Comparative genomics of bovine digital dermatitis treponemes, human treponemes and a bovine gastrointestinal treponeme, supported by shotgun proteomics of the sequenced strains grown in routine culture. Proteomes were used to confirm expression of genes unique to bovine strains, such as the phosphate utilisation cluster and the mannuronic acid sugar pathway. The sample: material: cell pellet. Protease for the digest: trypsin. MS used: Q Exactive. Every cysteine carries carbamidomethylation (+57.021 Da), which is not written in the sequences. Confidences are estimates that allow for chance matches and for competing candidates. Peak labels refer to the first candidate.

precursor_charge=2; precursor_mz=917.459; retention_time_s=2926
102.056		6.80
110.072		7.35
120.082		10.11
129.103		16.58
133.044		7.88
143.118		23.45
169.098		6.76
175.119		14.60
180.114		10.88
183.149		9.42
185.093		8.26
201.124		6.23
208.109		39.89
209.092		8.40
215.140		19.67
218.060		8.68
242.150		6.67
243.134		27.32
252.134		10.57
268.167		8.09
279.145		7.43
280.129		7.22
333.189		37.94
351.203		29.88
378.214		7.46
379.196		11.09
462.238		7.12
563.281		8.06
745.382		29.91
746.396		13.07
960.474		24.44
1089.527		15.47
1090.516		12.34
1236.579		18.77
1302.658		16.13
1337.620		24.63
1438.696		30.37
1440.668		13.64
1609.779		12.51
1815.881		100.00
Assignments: 175.119 (y1 +R), 333.189 (y3 +AS), 960.474 (y9), 1236.579 (y11 +FE), 1337.620 (y12 +T), 1438.696 (y13 +T), 745.382 (b7), 1089.527 (b10 +ENT), 208.109 (b2-H2O), 209.092 (b2-NH3), 279.145 (b3-H2O), 280.129 (b3-NH3), 378.214 (b4-H2O), 379.196 (b4-NH3), 169.098 (int. PA), 201.124 (int. VT), 268.167 (int. PAV), 102.056 (E immonium), 120.082 (F immonium)
Best candidate: QPAVTTFENTPLSDASR - very strong
Chemical formula: C78H124N22O29; Monoisotopic mass: 1832.8905 Da; Intensity explained: 46%; Bonds covered: 8 of 16; From protein: GGDEF domain-containing protein (HMPREF9195_01589, A0AA87TEL5); Residues whose order the peaks leave open: Q1-V4, N9-T10, P11-D14, A15-S16